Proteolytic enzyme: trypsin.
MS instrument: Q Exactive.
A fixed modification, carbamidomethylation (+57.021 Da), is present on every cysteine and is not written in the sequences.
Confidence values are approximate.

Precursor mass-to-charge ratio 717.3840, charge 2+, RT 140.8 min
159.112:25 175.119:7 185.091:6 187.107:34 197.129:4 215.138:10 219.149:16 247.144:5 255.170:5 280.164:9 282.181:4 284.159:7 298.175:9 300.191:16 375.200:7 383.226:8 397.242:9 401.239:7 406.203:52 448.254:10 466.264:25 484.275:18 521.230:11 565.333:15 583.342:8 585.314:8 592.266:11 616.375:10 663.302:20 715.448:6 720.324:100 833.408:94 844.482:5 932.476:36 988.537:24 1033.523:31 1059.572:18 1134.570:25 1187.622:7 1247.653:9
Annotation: 175.119 (y1+), 833.408 (y9+), 932.476 (y10+), 1033.523 (y11+), 1134.570 (y12+), 1247.653 (y13+), 187.107 (b2+), 300.191 (b3+), 401.239 (b4+), 282.181 (b3-H2O+), 383.226 (b4-H2O+), 484.275 (b5-H2O+), 583.342 (b6-H2O+), 159.112 (a2+), 197.129 (internal-IT-H2O), 215.138 (internal-IT)
Candidate: SVITTVVGAADSASR (confidence 90%)
Modified residues: none
Theoretical neutral mass: 1432.7522 Da
Precursor mass error: +0.9 ppm
Matched intensity: 46%
Cleavages seen: 6 of 14
Precursor neutral mass: 1432.753 Da
Order not fixed by the main ion series: S1-V2, V7-S14
Likely also present: FVQAGSEVSALLGR (2+), giving 247.144 (b2+), 375.200 (b3+), 616.375 (y6+), 715.448 (y7+), 844.482 (y8+), 988.537 (y10+), 1059.572 (y11+)